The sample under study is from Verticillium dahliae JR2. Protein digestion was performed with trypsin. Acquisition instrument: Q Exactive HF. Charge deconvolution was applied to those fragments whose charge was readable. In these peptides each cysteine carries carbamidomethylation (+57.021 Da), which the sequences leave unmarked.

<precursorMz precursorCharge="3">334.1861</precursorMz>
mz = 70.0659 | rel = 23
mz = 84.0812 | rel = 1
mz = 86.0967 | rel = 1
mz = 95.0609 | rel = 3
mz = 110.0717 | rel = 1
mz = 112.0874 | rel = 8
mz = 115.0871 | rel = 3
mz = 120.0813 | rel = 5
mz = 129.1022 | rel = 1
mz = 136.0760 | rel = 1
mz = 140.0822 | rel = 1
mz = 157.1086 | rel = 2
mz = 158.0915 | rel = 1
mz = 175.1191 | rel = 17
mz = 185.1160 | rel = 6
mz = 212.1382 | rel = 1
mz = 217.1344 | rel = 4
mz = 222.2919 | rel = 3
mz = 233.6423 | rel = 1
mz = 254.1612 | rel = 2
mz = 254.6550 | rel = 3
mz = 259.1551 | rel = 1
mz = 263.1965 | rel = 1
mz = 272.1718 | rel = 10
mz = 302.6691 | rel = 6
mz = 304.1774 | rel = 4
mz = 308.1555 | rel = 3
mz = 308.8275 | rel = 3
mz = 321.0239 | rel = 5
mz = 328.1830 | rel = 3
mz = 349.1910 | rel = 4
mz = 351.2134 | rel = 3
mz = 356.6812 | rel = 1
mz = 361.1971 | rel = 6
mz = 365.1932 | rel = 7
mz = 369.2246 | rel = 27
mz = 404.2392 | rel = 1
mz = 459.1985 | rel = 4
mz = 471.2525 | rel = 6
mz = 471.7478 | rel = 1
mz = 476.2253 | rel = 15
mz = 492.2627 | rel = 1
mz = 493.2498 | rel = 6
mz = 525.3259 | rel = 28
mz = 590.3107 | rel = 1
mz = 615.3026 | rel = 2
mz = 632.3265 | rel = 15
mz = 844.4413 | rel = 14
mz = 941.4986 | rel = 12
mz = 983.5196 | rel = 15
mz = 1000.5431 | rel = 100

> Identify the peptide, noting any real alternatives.
RFGDRPPR
ID confidence: 99%
Other possibilities: none in contention

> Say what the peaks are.
175.12 y1
272.17 y2
369.22 y3
185.12 y3++
525.33 y4
349.19 y6++
844.44 y7
304.18 b2
361.20 b3
476.23 b4
632.33 b5
365.19 b6++
157.11 y1-H2O
158.09 y1-NH3
254.16 y2-H2O
351.21 y3-H2O
254.66 y4-NH3++
459.20 b4-NH3
615.30 b5-NH3
308.16 b5-NH3++
356.68 b6-NH3++
328.18 parent-H2O+++
1000.54 parent
70.07 P immonium
112.09 R-NH3 immonium
120.08 F immonium

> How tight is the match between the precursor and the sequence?
The m/z calculates to 334.1860, so the error is +0.2 ppm.

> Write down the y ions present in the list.
y1, y2, y3, y4, y6 and y7.

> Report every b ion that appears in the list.
b2, b3, b4, b5 and b6.

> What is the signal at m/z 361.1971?
At m/z 361.1971: b3, corresponding to the first 3 residues (RFG), charge 1+.